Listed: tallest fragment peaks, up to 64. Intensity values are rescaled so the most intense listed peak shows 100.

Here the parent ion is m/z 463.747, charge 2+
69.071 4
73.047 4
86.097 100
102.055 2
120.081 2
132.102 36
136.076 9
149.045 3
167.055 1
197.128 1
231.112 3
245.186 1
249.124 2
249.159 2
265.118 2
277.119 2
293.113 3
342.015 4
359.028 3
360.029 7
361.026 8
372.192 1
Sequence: EFLYEII
Probability correct: 40%
Other contenders: EFLYELI - 40%; anything else - 20%
Precursor neutral mass: 925.479 Da
Peak assignments for the first candidate:
- y1, 132.10
- y2, 245.19
- b2, 277.12
- b3-H2O, 372.19
- a1, 102.06
- a2, 249.12
- internal YE-CO, 265.12
- internal YE, 293.11
- L/I immonium, 86.10
- F immonium, 120.08
- Y immonium, 136.08

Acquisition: Derived from Priestia megaterium NBRC 15308 = ATCC 14581. Experimental condition: strain: NBRC 15308 (ATCC 14581). Protein cleavage by trypsin. Data acquired on Q Exactive.